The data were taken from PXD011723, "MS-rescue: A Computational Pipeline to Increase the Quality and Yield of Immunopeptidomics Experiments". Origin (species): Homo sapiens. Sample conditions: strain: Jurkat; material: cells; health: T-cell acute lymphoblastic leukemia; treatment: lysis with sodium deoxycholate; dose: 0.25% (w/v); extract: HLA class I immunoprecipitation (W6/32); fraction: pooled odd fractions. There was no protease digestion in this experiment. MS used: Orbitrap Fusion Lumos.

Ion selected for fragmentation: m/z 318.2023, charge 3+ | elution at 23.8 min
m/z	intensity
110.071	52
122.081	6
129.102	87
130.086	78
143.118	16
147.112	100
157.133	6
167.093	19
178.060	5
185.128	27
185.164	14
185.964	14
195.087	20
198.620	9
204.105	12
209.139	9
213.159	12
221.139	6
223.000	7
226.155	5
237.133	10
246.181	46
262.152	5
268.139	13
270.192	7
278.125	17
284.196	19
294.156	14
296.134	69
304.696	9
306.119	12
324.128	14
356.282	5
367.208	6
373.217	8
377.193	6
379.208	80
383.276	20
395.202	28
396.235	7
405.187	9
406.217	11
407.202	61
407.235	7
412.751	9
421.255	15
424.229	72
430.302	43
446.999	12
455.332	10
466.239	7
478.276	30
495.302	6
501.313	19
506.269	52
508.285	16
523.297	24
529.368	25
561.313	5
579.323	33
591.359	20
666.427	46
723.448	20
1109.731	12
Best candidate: KTGHVIAVK
Est. probability: 99%
Close rivals: none
PTMs: none | Precursor mass error: -1.6 ppm | Cleavages seen: 7 of 8 | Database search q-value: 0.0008 | Taxon: Homo sapiens | Precursor neutral mass: 951.585 Da
Ions assigned:
110.07  immonium H
129.10  y1-18
130.09  y1-17
147.11  y1
157.13  internal IA-28
167.09  internal GH-28
185.13  internal IA
185.16  internal VI-28
195.09  internal GH
204.11  b4-17(2+)
209.14  internal HV-28
213.16  internal VI
237.13  internal HV
246.18  y2
262.15  b5(2+)
278.13  internal TGH-18
284.20  internal VIA
294.16  internal GHV
296.13  internal TGH
395.20  internal TGHV
396.24  a4
406.22  b4-18
407.20  b4-17
407.24  internal GHVI
412.75  y8(2+)
421.26  internal HVIA
424.23  b4
430.30  y4
495.30  a5
506.27  b5-17
523.30  b5
529.37  y5
666.43  y6
723.45  y7